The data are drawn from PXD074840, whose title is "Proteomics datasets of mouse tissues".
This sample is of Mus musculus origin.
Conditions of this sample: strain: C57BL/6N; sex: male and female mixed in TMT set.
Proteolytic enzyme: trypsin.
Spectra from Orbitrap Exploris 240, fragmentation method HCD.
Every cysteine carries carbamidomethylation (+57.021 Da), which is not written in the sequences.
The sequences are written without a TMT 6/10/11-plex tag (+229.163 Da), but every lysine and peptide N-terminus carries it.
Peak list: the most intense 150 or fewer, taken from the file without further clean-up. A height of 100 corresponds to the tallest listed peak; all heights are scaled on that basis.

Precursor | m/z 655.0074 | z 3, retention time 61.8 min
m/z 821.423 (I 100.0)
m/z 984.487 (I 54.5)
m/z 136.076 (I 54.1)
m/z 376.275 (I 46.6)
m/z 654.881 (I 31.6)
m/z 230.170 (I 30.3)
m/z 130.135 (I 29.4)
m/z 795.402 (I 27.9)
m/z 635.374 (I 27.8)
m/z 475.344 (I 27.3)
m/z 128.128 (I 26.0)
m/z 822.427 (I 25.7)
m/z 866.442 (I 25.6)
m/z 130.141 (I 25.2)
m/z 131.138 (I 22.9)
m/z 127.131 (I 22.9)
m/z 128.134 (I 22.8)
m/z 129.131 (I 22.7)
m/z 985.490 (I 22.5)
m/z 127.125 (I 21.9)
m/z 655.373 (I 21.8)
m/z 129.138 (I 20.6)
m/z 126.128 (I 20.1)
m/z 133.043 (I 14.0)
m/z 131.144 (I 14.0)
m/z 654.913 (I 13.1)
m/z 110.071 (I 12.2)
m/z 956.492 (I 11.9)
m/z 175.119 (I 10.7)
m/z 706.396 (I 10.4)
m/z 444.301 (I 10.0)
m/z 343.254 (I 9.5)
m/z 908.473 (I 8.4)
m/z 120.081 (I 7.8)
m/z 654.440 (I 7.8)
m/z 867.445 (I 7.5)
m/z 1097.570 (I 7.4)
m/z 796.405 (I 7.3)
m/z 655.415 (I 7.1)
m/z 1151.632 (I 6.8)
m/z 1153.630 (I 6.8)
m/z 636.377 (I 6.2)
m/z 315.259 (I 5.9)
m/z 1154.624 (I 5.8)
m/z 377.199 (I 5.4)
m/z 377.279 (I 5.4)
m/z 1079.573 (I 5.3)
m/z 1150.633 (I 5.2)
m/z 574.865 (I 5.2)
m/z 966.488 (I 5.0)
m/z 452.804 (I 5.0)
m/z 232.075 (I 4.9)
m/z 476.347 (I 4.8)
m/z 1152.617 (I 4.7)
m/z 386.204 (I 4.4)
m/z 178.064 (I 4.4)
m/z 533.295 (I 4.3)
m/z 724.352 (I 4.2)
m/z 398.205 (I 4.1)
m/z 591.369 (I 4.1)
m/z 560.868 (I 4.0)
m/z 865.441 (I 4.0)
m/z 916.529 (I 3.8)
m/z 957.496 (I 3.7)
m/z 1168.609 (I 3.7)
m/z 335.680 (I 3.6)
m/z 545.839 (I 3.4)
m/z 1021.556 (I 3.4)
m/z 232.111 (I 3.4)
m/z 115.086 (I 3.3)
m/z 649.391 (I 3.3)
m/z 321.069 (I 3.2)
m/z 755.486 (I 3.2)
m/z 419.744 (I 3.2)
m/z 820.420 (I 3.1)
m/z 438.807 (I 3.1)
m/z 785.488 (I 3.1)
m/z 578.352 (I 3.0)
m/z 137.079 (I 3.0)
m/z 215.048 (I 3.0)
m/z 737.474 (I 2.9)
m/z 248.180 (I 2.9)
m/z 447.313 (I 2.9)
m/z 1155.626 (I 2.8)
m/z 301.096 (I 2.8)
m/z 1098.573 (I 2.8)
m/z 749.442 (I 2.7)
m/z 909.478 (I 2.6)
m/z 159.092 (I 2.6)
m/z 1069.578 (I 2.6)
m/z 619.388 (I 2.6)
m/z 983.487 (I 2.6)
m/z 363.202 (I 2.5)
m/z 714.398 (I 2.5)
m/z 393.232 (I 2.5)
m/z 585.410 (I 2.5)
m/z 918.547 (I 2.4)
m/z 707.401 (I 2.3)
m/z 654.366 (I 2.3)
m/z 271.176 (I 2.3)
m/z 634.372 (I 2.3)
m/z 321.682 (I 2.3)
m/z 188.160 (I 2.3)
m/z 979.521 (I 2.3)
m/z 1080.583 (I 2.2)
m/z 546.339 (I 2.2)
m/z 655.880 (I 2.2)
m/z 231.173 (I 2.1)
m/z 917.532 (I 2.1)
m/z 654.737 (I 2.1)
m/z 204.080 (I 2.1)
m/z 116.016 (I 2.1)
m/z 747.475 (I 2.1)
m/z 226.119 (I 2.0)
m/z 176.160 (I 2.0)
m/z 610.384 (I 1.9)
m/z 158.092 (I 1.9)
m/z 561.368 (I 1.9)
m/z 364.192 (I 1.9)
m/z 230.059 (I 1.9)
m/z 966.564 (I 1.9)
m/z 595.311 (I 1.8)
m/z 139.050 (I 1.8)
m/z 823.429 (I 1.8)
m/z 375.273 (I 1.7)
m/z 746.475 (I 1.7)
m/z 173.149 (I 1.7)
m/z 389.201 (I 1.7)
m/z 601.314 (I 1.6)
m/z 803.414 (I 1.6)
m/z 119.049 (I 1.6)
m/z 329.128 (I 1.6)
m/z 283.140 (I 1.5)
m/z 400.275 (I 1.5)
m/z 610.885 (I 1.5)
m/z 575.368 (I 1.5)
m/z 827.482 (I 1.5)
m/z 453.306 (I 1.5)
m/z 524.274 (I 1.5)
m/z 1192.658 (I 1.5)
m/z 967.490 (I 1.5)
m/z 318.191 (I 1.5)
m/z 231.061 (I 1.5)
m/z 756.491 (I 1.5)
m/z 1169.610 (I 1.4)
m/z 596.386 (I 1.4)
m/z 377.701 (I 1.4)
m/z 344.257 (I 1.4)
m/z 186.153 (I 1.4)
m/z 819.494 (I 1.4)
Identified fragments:
| m/z | ion |
|---|---|
| 376.275 | y1 +K |
| 475.344 | y2 +V |
| 635.374 | y3 +C |
| 318.191 | y3++ |
| 795.402 | y4 +C |
| 398.205 | y4++ |
| 866.442 | y5 +A |
| 979.521 | y6 +I |
| 343.254 | b1 +I |
| 444.301 | b2 +T |
| 591.369 | b3 +F |
| 706.396 | b4 +D |
| 821.423 | b5 +D |
| 984.487 | b6 +Y |
| 1097.570 | b7 +I |
| 1168.609 | b8 +A |
| 803.414 | b5-H2O |
| 315.259 | a1 |
| 956.492 | a6 |
| 1069.578 | a7 |
| 204.080 | internal-AC-CO |
| 231.061 | internal-DD |
| 232.075 | internal-AC |
| 321.069 | internal-CC |
| 120.081 | imm(F) |
| 133.043 | imm(C(cam)) |
| 136.076 | imm(Y) |
| 230.170 | whole tag |
| 126.128 | reporter ion |
| 127.125 | reporter ion |
| 127.131 | reporter ion |
| 128.128 | reporter ion |
| 128.134 | reporter ion |
| 129.131 | reporter ion |
| 129.138 | reporter ion |
| 130.135 | reporter ion |
| 130.141 | reporter ion |
| 131.138 | reporter ion |
| 131.144 | reporter ion |
| 137.079 | imm(Y) M+1 |
| 231.173 | whole tag M+1 |
| 344.257 | b1 M+1 |
| 377.279 | y1 M+1 |
| 476.347 | y2 M+1 |
| 636.377 | y3 M+1 |
| 707.401 | b4 M+1 |
| 796.405 | y4 M+1 |
| 822.427 | b5 M+1 |
| 823.429 | b5 M+2 |
| 867.445 | y5 M+1 |
| 957.496 | a6 M+1 |
| 985.490 | b6 M+1 |
| 1098.573 | b7 M+1 |
| 1169.610 | b8 M+1 |
Putative IDs:
1. ITFDDYIACCVK: 99%
Molecular formula: C82[13C]8H141N17[15N]2O25S2
Calculated monoisotopic mass: 1961.9997 Da
Precursor mass error: +0.4 ppm
Intensity explained: 70%
Bond coverage: 11 of 11
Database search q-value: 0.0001
Organism: Mus musculus
Neutral mass: 1962.000 Da
Stretches of unproven order: none